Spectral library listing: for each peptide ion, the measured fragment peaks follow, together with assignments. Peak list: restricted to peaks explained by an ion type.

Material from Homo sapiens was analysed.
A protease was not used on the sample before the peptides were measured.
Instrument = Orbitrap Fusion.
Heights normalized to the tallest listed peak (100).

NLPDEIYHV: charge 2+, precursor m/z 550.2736
```text
110.071 (13.7) [immonium H]
136.076 (2.8) [immonium Y]
185.092 (3.5) [PD-CO internal]
200.139 (97.1) [a(2)]
213.087 (7.3) [PD internal]
228.133 (10.2) [b(2)]
237.135 (2.4) [y(2)-H2O]
255.145 (44.8) [y(2)]
273.134 (2.3) [YH-CO internal]
301.129 (14.3) [YH internal]
342.129 (25.2) [PDE internal]
358.159 (2.0) [DEI internal]
414.212 (2.5) [IYH internal]
418.208 (26.0) [y(3)]
455.213 (21.0) [LPDE internal]
531.292 (6.7) [y(4)]
543.255 (3.7) [EIYH internal]
618.276 (16.7) [PDEIY internal]
642.319 (3.7) [y(5)-H2O]
660.334 (12.5) [y(5)]
755.333 (36.4) [PDEIYH internal]
775.361 (31.4) [y(6)]
854.402 (6.1) [y(7)-H2O]
872.411 (100.0) [y(7)]
```
Match confidence: 99%